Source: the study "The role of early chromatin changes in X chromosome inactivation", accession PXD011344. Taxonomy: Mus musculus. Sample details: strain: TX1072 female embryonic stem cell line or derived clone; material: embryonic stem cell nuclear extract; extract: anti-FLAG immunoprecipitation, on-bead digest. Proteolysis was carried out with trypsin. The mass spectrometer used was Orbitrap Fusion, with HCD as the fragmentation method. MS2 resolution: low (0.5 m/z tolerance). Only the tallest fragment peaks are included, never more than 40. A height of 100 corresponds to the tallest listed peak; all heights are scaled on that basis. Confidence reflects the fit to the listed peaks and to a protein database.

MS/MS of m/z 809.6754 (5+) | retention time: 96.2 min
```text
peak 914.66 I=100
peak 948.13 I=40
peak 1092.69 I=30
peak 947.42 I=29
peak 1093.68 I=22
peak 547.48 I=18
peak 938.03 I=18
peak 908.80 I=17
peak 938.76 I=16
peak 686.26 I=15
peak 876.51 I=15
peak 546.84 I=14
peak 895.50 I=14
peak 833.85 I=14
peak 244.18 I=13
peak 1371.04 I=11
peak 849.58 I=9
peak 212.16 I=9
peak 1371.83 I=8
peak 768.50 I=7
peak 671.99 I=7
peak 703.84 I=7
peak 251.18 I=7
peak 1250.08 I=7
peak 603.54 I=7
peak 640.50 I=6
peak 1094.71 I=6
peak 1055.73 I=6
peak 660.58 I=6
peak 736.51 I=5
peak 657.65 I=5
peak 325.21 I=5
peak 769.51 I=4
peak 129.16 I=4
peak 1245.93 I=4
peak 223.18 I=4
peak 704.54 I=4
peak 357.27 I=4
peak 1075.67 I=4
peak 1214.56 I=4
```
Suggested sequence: HLQLAIRNDEELNKLLGRVTIAQGGVLPNIQAVLLPK (0.90)
Mods: none
Error: +0.9 ppm
Observed mass: 4043.341 Da
Residues the ladder does not order: H1-L2, Q3-E11, L12-I21, A22-Q23, P28-I30, A32-L34, P36-K37
Peak identities: y1-H2O = 129.16 | a2 = 223.18 | y2 = 244.18 | b2 = 251.18 | y3 = 357.27 | y10 2+ = 546.84 | y11 2+ = 603.54 | y6 = 640.50 | b11 2+ = 660.58 | y7 = 768.50 | y7 13C = 769.51 | y24 3+ or b22 3+ = 833.85 | b23 3+ = 876.51 | b24 3+ = 895.50 | b25 3+ = 914.66 | b26 3+ = 947.42 | y10-NH3 = 1075.67 | y10 = 1092.69 | y10 13C = 1093.68 | b21 2+ = 1214.56 | b25 2+ = 1371.04